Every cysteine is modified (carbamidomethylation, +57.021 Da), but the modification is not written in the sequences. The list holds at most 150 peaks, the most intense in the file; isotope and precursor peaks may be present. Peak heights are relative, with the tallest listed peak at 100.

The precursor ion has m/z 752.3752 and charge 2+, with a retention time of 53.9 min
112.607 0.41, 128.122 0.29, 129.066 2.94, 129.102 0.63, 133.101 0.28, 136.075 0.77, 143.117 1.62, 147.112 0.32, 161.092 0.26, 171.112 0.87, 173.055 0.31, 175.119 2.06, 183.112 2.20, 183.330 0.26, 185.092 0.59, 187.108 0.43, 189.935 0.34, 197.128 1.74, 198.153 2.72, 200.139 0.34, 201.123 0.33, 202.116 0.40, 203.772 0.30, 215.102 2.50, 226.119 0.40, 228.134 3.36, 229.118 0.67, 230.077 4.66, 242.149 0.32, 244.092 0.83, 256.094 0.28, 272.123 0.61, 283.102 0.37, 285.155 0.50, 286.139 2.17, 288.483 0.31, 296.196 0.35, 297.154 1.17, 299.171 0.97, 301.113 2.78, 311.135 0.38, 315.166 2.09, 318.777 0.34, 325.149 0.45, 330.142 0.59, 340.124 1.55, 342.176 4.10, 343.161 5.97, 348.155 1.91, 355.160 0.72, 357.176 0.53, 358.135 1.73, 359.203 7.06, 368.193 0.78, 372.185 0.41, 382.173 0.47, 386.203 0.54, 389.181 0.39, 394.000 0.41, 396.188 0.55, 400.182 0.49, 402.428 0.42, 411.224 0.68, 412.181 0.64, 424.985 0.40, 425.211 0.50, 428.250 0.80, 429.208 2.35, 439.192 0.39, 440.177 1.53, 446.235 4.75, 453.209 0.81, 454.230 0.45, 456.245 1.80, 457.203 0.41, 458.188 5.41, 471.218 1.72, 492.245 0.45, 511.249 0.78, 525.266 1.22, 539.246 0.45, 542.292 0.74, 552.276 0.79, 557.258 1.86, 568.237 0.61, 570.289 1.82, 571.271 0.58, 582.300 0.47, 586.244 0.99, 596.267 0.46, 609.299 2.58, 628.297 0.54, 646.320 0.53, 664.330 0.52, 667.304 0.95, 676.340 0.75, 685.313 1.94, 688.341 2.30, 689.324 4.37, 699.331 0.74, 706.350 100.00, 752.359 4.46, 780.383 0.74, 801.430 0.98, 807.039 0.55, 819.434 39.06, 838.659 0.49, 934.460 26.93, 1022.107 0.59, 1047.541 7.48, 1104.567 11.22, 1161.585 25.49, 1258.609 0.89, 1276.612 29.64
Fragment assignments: 175.119 y(1) +R, 359.203 y(3) +PS, 446.235 y(4) +S, 609.299 y(5) +Y, 706.350 y(6) +P, 819.434 y(7) +I, 934.460 y(8) +D, 1047.541 y(9) +L, 1104.567 y(10) +G, 1161.585 y(11) +G, 1276.612 y(12) +D, 688.341 y(13)^2 +V, 129.066 b(2) +GA, 228.134 b(3) +V, 343.161 b(4) +D, 400.182 b(5) +G, 457.203 b(6) +G, 570.289 b(7) +L, 685.313 b(8) +D, 342.176 y(3)-17, 429.208 y(4)-17, 689.324 y(6)-17, 801.430 y(7)-18, 1258.609 y(12)-18, 325.149 b(4)-18, 382.173 b(5)-18, 439.192 b(6)-18, 552.276 b(7)-18, 667.304 b(8)-18, 780.383 b(9)-18, 200.139 a(3), 315.166 a(4), 372.185 a(5), 542.292 a(7), 143.117 int. AV-28, 171.112 int. AV, 173.055 int. DG, 185.092 int. SP, 187.108 int. VD-28, 201.123 int. LD-28, 215.102 int. VD, 229.118 int. LD, 230.077 int. DGG, 272.123 int. VDG, 286.139 int. AVD, 330.142 int. PYS-18, 348.155 int. PYS, 136.075 Imm-Y
Candidates, best first:
1. GAVDGGLDIPYSPSR (prob. 0.99)
Modified residues: none | Calculated mass: 1502.7365 Da | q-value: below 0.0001

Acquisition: Species sampled: Schistosoma mansoni. Sample conditions: material: esophageal fragment of adult worm; time: adult, 45 days after mouse infection. Protease used: trypsin. Data were collected on Q Exactive HF.